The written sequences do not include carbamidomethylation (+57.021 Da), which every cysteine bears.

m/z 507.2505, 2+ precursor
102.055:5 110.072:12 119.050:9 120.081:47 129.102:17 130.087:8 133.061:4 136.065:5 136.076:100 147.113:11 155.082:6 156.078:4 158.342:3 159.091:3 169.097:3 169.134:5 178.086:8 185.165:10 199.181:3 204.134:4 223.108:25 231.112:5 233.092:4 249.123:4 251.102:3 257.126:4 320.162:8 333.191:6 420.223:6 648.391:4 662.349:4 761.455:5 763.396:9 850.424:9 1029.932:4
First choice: YSTELSWK
Match probability: 99%
Calculated monoisotopic mass: 1012.4866 Da
Error: -0.1 ppm
Bonds covered: 6 of 7
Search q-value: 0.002
Precursor neutral mass: 1012.486 Da
Specificity: one end was not made by the enzyme
Order not shown by the fragments: E4-L5
Annotated peaks:
102.055: immonium E
129.102: y1-H2O
130.087: y1-NH3
136.076: immonium Y
147.113: y1
159.091: immonium W
223.108: a2
233.092: b2-H2O
251.102: b2
333.191: y2
420.223: y3
662.349: y5
763.396: y6
850.424: y7

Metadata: For digestion, trypsin was used. Fragmentation: HCD; instrument: Q Exactive HF.